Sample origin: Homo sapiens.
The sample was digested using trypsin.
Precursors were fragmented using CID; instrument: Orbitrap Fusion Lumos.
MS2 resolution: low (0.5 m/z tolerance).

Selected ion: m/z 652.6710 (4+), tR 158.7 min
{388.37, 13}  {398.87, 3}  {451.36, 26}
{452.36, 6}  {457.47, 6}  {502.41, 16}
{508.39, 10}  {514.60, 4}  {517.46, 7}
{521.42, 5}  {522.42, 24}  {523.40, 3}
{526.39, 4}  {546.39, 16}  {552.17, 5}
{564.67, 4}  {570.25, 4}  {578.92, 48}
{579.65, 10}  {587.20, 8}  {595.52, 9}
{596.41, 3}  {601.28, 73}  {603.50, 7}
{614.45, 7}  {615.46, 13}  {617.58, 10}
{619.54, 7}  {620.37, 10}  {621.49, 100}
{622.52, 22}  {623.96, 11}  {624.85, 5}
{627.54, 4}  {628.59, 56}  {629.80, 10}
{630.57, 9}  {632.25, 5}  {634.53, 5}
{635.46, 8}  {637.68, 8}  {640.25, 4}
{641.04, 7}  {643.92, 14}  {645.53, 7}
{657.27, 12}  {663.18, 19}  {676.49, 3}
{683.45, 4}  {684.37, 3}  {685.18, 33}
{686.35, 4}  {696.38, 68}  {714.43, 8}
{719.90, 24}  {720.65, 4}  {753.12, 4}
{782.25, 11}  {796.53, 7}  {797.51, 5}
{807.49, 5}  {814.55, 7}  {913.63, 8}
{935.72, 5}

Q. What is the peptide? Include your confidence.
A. [TMTpro]-VLPSIVNEVLK[TMTpro]SVVAK[TMTpro] [confident, 99%]

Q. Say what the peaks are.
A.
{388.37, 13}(none)  {398.87, 3}(none)  {451.36, 26}(y(1))
{452.36, 6}(y(1) M+1)  {457.47, 6}(none)  {502.41, 16}(none)
{508.39, 10}(none)  {514.60, 4}(none)  {517.46, 7}(b(2))
{521.42, 5}(none)  {522.42, 24}(y(2))  {523.40, 3}(y(2) M+1)
{526.39, 4}(none)  {546.39, 16}(none)  {552.17, 5}(none)
{564.67, 4}(none)  {570.25, 4}(none)  {578.92, 48}(b(8)^2)
{579.65, 10}(none)  {587.20, 8}(none)  {595.52, 9}(none)
{596.41, 3}(none)  {601.28, 73}(none)  {603.50, 7}(none)
{614.45, 7}(b(3))  {615.46, 13}(none)  {617.58, 10}(none)
{619.54, 7}(none)  {620.37, 10}(none)  {621.49, 100}(y(3))
{622.52, 22}(y(3) M+1)  {623.96, 11}(none)  {624.85, 5}(none)
{627.54, 4}(none)  {628.59, 56}(b(9)^2)  {629.80, 10}(none)
{630.57, 9}(none)  {632.25, 5}(none)  {634.53, 5}(none)
{635.46, 8}(none)  {637.68, 8}(none)  {640.25, 4}(none)
{641.04, 7}(none)  {643.92, 14}(none)  {645.53, 7}(none)
{657.27, 12}(none)  {663.18, 19}(none)  {676.49, 3}(none)
{683.45, 4}(b(4)-H2O)  {684.37, 3}(none)  {685.18, 33}(b(10)^2)
{686.35, 4}(none)  {696.38, 68}(none)  {714.43, 8}(none)
{719.90, 24}(none)  {720.65, 4}(y(4))  {753.12, 4}(none)
{782.25, 11}(y(9)-H2O^2)  {796.53, 7}(b(5)-H2O)  {797.51, 5}(none)
{807.49, 5}(y(5))  {814.55, 7}(b(5))  {913.63, 8}(b(6))
{935.72, 5}(none)

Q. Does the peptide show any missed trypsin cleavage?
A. 1; cleavage was missed after K11.

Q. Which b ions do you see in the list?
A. b2, b3, b5, b6, b8, b9 and b10.

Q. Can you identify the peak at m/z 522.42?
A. m/z 522.42 is due to y(2), that is, the last 2 residues (AK), charge 1+.

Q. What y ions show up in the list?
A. y1, y2, y3, y4 and y5.